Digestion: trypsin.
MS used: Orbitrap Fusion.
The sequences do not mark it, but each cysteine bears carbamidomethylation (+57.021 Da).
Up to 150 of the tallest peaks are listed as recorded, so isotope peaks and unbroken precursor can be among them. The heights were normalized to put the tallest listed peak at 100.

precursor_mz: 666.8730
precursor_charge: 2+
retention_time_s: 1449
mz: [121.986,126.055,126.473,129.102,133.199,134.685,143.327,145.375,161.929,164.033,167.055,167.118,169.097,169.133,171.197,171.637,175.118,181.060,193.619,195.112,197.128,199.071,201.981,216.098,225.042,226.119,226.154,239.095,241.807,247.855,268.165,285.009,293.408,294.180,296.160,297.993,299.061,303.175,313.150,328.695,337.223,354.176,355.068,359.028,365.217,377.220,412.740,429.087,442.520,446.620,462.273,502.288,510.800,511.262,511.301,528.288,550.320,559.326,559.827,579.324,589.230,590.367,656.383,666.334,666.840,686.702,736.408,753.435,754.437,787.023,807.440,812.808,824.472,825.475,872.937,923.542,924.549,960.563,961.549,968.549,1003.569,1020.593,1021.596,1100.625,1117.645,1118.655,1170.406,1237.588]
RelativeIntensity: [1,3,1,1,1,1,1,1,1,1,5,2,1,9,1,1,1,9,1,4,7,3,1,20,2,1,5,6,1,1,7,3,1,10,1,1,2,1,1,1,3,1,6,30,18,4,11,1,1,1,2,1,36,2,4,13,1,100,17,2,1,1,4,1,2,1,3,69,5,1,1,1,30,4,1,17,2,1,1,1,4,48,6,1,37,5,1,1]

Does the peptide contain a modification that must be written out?
Negative.

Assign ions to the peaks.
175.118 (y1), 303.175 (y3), 528.288 (y5), 656.383 (y6), 328.695 (y6++), 753.435 (y7), 377.220 (y7++), 824.472 (y8), 412.740 (y8++), 923.542 (y9), 462.273 (y9++), 1020.593 (y10), 510.800 (y10++), 1117.645 (y11), 559.326 (y11++), 216.098 (b2), 313.150 (b3), 511.262 (y5-NH3), 736.408 (y7-NH3), 807.440 (y8-NH3), 1003.569 (y10-NH3), 502.288 (y10-NH3++), 1100.625 (y11-NH3), 199.071 (b2-NH3), 167.118 (internal PP-CO), 169.097 (internal AP), 169.133 (internal PV-CO), 195.112 (internal PP), 197.128 (internal PV), 226.119 (internal QP), 226.154 (internal PK), 268.165 (internal PVA), 294.180 (internal PPV), 354.176 (internal PQGA), 365.217 (internal PPVA), 579.324 (internal PKPQGA), 590.367 (internal PPVAPK), 511.301 (y10++ 13C), 559.827 (y11++ 13C), 754.437 (y7 13C), 825.475 (y8 13C), 924.549 (y9 13C), 1021.596 (y10 13C), 1118.655 (y11 13C)

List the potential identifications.
SQPPVAPKPQGAR [99%]

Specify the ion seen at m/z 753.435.
m/z 753.435 is due to y7, that is, the last 7 residues (PKPQGAR), charge 1+.

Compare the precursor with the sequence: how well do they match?
The calculated m/z comes out at 666.8728, for an error of +0.3 ppm.

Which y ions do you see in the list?
y1, y3, y5, y6, y7, y8, y9, y10 and y11.